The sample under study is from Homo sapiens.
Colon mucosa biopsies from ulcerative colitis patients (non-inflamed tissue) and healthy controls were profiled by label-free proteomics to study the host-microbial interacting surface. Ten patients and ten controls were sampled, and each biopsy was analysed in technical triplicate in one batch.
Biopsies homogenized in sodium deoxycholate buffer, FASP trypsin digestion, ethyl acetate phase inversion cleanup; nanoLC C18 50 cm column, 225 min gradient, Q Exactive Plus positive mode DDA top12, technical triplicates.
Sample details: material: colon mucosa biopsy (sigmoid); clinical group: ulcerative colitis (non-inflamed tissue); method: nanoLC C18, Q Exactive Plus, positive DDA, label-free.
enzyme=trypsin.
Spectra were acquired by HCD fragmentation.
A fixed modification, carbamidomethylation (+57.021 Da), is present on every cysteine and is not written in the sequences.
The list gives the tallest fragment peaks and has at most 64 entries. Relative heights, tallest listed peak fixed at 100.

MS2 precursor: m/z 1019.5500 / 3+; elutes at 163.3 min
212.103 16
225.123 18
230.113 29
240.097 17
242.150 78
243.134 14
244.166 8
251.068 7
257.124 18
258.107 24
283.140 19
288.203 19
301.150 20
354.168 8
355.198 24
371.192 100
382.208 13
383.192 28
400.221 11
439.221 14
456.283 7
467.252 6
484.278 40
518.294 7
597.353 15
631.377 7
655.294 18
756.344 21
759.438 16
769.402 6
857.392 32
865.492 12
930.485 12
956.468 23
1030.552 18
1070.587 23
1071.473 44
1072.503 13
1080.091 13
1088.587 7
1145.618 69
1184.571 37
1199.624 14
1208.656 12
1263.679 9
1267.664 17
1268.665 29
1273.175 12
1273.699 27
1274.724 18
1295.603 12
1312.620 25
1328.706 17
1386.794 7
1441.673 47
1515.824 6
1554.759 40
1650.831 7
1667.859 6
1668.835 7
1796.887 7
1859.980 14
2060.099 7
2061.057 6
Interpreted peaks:
y2: 288.203
y4: 518.294
y5: 631.377
y6: 759.438
y9: 1088.587
y10: 1145.618
y11: 1273.699
y12: 1386.794
y13: 1515.824
y16: 1859.980
y16^2: 930.485
y18: 2060.099
y18^2: 1030.552
y19^2: 1080.091
y23^2: 1328.706
b2: 230.113
b3: 301.150
b4: 400.221
y9-18: 1070.587
y21-17^2: 1199.624
y22-17^2: 1263.679
b2-18: 212.103
b3-18: 283.140
b4-18: 382.208
b4-17: 383.192
Leading candidate: QTAVLQQQVTVNTEELKGTEVQLTELR isolated at M+1
Est. probability: 90%
Cleavages seen: 15 of 26; Source protein: Keratin, type I cytoskeletal 20 (KRT20, P35900); Location: 264-290